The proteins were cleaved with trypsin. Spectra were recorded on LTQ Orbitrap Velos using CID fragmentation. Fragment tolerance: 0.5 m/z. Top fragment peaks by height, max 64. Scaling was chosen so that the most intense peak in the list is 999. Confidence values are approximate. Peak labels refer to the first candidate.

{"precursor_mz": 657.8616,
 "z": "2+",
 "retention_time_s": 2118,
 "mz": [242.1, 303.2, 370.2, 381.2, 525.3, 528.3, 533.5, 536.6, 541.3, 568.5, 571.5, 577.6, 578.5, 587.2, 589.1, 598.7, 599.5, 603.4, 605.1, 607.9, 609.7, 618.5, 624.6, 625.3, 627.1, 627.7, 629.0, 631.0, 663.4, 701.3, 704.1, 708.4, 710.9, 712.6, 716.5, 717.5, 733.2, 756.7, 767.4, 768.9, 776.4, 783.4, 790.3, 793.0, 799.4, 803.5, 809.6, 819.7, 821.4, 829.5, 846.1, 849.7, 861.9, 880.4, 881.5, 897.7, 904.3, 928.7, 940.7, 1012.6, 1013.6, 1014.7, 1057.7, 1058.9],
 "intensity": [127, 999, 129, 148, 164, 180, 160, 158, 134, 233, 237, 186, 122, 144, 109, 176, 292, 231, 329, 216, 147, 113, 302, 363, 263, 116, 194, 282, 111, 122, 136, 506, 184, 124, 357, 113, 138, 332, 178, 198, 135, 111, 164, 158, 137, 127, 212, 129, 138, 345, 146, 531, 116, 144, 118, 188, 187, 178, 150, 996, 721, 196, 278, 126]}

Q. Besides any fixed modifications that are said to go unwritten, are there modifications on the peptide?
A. Modifications to report: none.

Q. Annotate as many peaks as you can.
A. 303.2 (y(3)); 370.2 (b(3)-NH3); 571.5 (a(5)); 599.5 (b(5)); 603.4 (y(6)); 712.6 (b(6)); 716.5 (y(7)); 717.5 (y(7) isotope); 829.5 (y(8)); 897.7 (b(8)); 928.7 (y(9)); 1012.6 (b(9)); 1013.6 (b(9) isotope); 1057.7 (y(10)); 1058.9 (y(10) isotope)

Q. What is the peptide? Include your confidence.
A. TREVIINADAGR, 0.99